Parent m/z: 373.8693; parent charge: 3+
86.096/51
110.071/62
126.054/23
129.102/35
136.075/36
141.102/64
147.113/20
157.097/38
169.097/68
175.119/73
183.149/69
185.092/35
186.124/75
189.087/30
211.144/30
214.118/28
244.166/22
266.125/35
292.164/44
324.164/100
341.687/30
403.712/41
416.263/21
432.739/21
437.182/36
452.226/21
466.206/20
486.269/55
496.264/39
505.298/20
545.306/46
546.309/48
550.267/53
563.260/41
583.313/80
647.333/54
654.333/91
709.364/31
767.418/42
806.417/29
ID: SPAPLASPHSR
Match probability: 0.99
Precursor error: +2.5 ppm
Bond coverage: 6 of 10
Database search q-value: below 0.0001
From protein: Membrane protein FtsH1 (TGME49_259260, S8F7C1)
Peak labels:
* 175.119 = y(1)
* 496.264 = y(4)
* 654.333 = y(6)
* 767.418 = y(7)
* 432.739 = y(8)²⁺
* 185.092 = b(2)
* 157.097 = a(2)
* 86.096 = Imm-L/I
* 110.071 = Imm-H

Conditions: Species of origin: Toxoplasma gondii ME49. Experimental condition: strain: ME49; extract: in-gel tryptic digest. Digestion protease: trypsin. The instrument used was Orbitrap Eclipse.